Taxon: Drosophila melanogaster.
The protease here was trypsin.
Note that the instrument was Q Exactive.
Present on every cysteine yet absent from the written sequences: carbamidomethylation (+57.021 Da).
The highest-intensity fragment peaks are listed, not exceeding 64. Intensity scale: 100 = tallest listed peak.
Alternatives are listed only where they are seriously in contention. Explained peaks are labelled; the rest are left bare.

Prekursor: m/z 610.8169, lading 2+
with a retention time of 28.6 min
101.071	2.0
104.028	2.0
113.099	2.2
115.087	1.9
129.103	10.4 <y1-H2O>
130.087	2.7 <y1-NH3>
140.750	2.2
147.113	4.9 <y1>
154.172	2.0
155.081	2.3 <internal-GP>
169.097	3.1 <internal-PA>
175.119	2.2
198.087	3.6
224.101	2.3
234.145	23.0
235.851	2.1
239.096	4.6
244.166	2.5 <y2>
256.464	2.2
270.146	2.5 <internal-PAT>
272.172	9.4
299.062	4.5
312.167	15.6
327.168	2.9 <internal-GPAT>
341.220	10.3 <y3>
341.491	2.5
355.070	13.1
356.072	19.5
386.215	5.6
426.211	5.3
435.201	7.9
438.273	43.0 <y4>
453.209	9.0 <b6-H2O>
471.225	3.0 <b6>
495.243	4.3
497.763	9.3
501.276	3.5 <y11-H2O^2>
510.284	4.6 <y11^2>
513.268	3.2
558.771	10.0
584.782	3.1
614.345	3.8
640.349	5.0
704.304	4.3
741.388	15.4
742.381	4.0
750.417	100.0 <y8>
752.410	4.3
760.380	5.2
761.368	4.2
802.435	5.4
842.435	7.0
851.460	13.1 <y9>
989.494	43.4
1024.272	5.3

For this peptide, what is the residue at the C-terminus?
The residue is lysine (K).

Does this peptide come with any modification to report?
Nope.

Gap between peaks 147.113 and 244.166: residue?
A residue mass of 97.053, that of proline (P), matches the observed gap of 97.053.

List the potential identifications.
{"GSGPATPAGSPPPK": 0.99}

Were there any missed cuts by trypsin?
None were missed.

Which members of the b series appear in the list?
b6.